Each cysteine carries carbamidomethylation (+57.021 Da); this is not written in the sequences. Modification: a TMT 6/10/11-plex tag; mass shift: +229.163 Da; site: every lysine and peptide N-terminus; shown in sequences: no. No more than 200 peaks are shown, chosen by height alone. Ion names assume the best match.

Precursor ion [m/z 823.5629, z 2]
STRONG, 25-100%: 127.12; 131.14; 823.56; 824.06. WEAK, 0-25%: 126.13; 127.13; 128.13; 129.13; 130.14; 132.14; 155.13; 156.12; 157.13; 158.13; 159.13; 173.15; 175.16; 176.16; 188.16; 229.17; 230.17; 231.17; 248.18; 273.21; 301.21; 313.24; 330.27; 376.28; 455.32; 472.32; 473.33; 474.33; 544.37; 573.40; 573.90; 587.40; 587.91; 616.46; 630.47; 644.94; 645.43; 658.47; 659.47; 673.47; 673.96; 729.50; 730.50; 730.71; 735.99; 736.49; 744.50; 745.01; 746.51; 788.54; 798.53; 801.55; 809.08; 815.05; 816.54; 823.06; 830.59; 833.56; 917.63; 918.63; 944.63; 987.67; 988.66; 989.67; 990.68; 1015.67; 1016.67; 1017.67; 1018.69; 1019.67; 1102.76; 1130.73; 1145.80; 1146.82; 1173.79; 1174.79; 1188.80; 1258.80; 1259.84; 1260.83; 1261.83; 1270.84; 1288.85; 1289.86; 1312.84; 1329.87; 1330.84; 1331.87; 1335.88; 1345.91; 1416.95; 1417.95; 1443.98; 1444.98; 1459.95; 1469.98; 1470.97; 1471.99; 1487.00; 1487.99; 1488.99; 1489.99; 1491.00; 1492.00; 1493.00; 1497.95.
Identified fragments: 376.28 y1+, 473.33 y2+, 830.59 y3+, 917.63 y4+, 988.66 y5+, 1345.91 y6+, 673.47 y6++, 301.21 b1+, 658.47 b2+, 729.50 b3+, 816.54 b4+, 1173.79 b5+, 587.40 b5++, 1270.84 b6+, 455.32 y2-H2O+, 798.53 b4-H2O+, 273.21 a1+, 630.47 a2+, 788.54 a4+, 1145.80 a5+, 815.05 precursor-NH3++, 823.56 precursor++, 230.17 intact tag, 126.13 reporter, 127.12 reporter, 127.13 reporter, 128.13 reporter, 129.13 reporter, 130.14 reporter, 131.14 reporter, 132.14 reporter 13C, 231.17 intact tag 13C, 474.33 y2+ 13C, 659.47 b2+ 13C, 673.96 y6++ 13C, 730.50 b3+ 13C, 824.06 precursor++ 13C, 918.63 y4+ 13C, 989.67 y5+ 13C, 1174.79 b5+ 13C
Plausible peptides:
1. AKASKPK | 99%
Formula: C64[13C]16H140N14[15N]4O17
Bonds covered: 6 of 6
Neutral mass: 1645.111 Da
Order not shown by the fragments: none

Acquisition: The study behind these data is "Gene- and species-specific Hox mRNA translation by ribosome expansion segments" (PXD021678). The sample is from Mus musculus. enzyme=trypsin. The fragmentation method was HCD, and the measurements were made on LTQ Orbitrap Elite.